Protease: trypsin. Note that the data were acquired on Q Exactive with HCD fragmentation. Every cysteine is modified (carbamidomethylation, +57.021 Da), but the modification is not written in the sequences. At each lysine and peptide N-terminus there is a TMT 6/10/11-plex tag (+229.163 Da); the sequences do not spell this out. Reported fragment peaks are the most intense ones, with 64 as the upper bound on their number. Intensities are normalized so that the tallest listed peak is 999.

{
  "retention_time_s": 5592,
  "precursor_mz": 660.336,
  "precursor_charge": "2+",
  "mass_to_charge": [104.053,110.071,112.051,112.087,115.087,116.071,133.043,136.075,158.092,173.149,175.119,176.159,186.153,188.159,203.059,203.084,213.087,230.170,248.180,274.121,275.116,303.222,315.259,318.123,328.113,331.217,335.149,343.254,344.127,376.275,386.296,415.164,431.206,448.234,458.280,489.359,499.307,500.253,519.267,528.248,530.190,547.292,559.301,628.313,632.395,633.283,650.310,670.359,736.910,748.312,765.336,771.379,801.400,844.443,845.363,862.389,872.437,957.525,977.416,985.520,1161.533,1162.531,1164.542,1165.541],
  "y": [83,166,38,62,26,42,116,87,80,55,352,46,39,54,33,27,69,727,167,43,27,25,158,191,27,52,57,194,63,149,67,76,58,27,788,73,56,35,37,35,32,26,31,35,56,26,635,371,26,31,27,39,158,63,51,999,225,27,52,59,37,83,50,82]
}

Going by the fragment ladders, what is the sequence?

The 2+ precursor ion, m/z 660.336, has neutral mass 1318.657 Da.

y ladder as read from the C-terminus, with water plus a proton (19.018) as the base:
y1 175.119: +156.101 = R
y2 335.149: +160.030 = C(+57.02)
y3 448.234: +113.085 = L/I
y4 519.267: +71.033 = A
y5 650.310: +131.043 = M
y6 765.336: +115.026 = D
y7 862.389: +97.053 = P
y8 977.416: +115.027 = D
The whole peptide (MH+) lies 342.25 above the last y ion, matching L/I with the terminal +229.16

From a start of one proton (1.007), the b ions read from the N-terminal end:
b1 343.254: +342.247 = L/I with the terminal +229.16
b2 458.280: +115.026 = D
b4 670.359: +212.079 = tentatively D + P, order unknown
b5 801.400: +131.041 = M
b6 872.437: +71.037 = A
b7 985.520: +113.083 = L/I
The whole peptide (MH+ - H2O) lies 316.13 above the last b ion, matching tentatively C(+57.02) + R, order unknown

So the match is LDPDMALCR, and its mass works out to 1318.658 Da. Caveat: nothing in these steps tells L from I.

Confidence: secure, 99%
Peak labels:
* 104.053 = Imm-M
* 112.087 = Imm-R-17
* 133.043 = Imm-C(cam)
* 158.092 = y1-17
* 175.119 = y1
* 203.084 = int(MA)
* 213.087 = int(DP)
* 230.170 = whole tag
* 274.121 = int(LC)
* 315.259 = a1
* 318.123 = y2-17
* 328.113 = int(DPD)
* 335.149 = y2
* 343.254 = b1
* 344.127 = int(PDM)
* 415.164 = int(PDMA)
* 431.206 = y3-17
* 448.234 = y3
* 458.280 = b2
* 519.267 = y4
* 528.248 = int(PDMAL)
* 633.283 = y5-17
* 650.310 = y5
* 670.359 = b4
* 748.312 = y6-17
* 765.336 = y6
* 801.400 = b5
* 844.443 = a6
* 845.363 = y7-17
* 862.389 = y7
* 872.437 = b6
* 957.525 = a7
* 977.416 = y8
* 985.520 = b7